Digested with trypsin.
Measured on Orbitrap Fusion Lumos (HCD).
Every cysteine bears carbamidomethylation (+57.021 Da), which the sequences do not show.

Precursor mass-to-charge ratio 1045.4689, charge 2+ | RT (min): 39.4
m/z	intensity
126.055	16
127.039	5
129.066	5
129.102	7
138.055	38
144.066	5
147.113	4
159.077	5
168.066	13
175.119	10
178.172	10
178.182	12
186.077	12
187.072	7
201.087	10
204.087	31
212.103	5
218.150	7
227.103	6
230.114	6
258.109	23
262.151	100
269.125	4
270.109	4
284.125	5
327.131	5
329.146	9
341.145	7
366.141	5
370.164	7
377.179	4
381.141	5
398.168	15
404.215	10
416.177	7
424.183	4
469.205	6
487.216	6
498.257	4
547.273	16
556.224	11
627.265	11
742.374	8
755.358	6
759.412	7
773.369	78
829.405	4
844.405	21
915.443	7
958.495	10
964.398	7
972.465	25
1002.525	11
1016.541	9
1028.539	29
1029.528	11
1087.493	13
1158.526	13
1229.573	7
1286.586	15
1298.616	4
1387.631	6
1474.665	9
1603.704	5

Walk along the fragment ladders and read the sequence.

The neutral mass of the precursor (m/z 1045.4689, 2+) is 2088.923 Da.

Here is the y series, read from the C-terminus and starting from water plus a proton (19.018):
y1 147.113: +128.095 = K
y2 218.150: +71.037 = A
y? 404.215: +186.065 = a gap that fits W, or A + D, or E + G (order open)
y? 547.273: +143.058 = E(+14.02)
y? 773.369: +226.096 = a gap that fits E + P (order open)
y? 844.405: +71.036 = A
y? 915.443: +71.038 = A
y? 972.465: +57.022 = G
y? 1087.493: +115.028 = D
y? 1158.526: +71.033 = A
y? 1229.573: +71.047 = A
y? 1286.586: +57.013 = G
y? 1387.631: +101.045 = T
y? 1474.665: +87.034 = S
y? 1603.704: +129.039 = E
Taking the last y ion from MH+ leaves 486.23 = a gap, not read here

We read the b series from the N-terminus, starting from a proton (1.007):
b? 129.066: +128.059 = a gap that fits Q, or A + G (order open)
b? 258.109: +129.043 = E
b? 329.146: +71.037 = A
b? 416.177: +87.031 = S
b? 487.216: +71.039 = A

Result: (128.059 Da)EASAESTGAADGAA(226.096 Da)E(me)(186.065 Da)AK, incomplete where a mass is shown.

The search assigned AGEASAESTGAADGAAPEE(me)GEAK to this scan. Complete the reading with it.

128.059 Da is AG, whose residues add up to 128.059.
226.096 Da is PE, whose residues add up to 226.095.
186.065 Da is GE, whose residues add up to 186.064.
The peptide's calculated mass is 2088.908 Da.

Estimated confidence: fairly high, 85%
Annotated peaks: 129.066 (b2), 129.102 (y1-H2O), 147.113 (y1), 159.077 (internal-AS), 187.072 (internal-GE), 201.087 (internal-EA), 218.150 (y2), 227.103 (internal-PE), 230.114 (a3), 258.109 (b3), 329.146 (b4), 370.164 (internal-PEE(me)), 398.168 (b5-H2O), 404.215 (y4), 416.177 (b5), 469.205 (b6-H2O), 487.216 (b6), 547.273 (y5), 556.224 (internal-PEE(me)GE), 627.265 (internal-PEE(me)GEA), 755.358 (y7-H2O), 773.369 (y7), 844.405 (y8), 915.443 (y9), 972.465 (y10), 1087.493 (y11), 1158.526 (y12), 1229.573 (y13), 1286.586 (y14), 1387.631 (y15), 1474.665 (y16), 1603.704 (y17)